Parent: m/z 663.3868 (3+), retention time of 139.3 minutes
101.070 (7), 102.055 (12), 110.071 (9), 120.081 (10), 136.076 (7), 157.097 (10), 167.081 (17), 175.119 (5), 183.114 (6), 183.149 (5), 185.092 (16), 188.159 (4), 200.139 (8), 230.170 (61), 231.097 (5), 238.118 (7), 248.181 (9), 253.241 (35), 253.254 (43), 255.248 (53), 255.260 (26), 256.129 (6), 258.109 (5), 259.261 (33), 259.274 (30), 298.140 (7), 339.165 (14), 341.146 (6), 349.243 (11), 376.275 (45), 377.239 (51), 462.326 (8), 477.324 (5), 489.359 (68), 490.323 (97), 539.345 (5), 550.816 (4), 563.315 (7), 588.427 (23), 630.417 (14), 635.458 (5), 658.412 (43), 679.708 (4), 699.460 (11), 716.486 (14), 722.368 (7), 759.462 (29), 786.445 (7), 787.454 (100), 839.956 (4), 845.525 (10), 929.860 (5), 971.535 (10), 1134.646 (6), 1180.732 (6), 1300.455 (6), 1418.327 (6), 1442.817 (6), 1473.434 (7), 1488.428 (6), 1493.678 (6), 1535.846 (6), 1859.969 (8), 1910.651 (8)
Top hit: [+229.1629]-FLPAEPSATEQVLK[+229.1629], 0.99
Mods: a TMT 6/10/11-plex tag on the N-terminus and a TMT 6/10/11-plex tag on K14; Formula: C86[13C]8H152N18[15N]2O26; Explained intensity: 63%; Cleavages seen: 10 of 13; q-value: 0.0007; Species: Mytilus galloprovincialis; Measured neutral mass: 1987.139 Da; Order not fixed by the main ion series: P3-A4, P6-S7, A8-T9
Fragment assignments: {"101.070": "imm Q", "102.055": "imm E", "120.081": "imm F", "157.097": "PS-28 internal", "167.081": "PS-18 internal", "185.092": "PS internal", "230.170": "cleaved tag", "231.097": "TE internal", "238.118": "PSA-18 internal", "256.129": "PSA internal", "258.109": "EQ internal", "298.140": "PAE internal", "349.243": "a1", "376.275": "y1", "377.239": "b1", "462.326": "a2", "489.359": "y2", "490.323": "b2", "588.427": "y3", "630.417": "a4", "658.412": "b4", "699.460": "y4-17", "716.486": "y4", "759.462": "a5", "787.454": "b5", "845.525": "y5", "971.535": "b7"}

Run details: The sample was obtained from Mytilus galloprovincialis. The sample: material: oocytes; multiplexed conditions: seawater control, DMSO 1.5 M, ethylene glycol 1.5 M, each cryoprotectant with flash freezing or monitored slow freezing; fraction: 5. Digestion: trypsin. Measurements were performed with LTQ Orbitrap Elite as the instrument.